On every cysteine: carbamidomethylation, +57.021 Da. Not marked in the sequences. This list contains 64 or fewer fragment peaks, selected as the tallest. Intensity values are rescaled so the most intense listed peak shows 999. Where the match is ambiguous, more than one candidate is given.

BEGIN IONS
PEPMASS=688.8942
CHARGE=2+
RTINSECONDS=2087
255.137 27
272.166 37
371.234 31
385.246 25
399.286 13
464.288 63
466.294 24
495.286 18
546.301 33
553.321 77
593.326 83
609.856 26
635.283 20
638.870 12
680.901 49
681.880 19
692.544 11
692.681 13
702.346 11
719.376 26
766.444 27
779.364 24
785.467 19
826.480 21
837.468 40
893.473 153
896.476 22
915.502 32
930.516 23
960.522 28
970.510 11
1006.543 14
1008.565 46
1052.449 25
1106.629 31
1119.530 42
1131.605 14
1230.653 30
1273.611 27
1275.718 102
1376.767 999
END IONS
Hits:
1) TGIVLGKDEGFLK: confident, 99%
PTMs: none
Calculated mass: 1375.7711 Da
Precursor mass error: +2.0 ppm
Observed mass: 1375.774 Da
Explained peaks:
1376.767 → parent
893.473 → y8
1275.718 → y12
593.326 → y5
553.321 → y10²⁺
464.288 → y4
371.234 → b4
1230.653 → b12
766.444 → b8-H2O
609.856 → y11²⁺
466.294 → b5-H2O
896.476 → b9-NH3
1006.543 → y9
970.510 → b10

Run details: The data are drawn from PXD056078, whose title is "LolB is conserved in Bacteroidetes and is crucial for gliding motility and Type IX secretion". Organism(s): Flavobacterium johnsoniae. The protein sample was treated with trypsin for digestion. These spectra were measured on timsTOF Pro.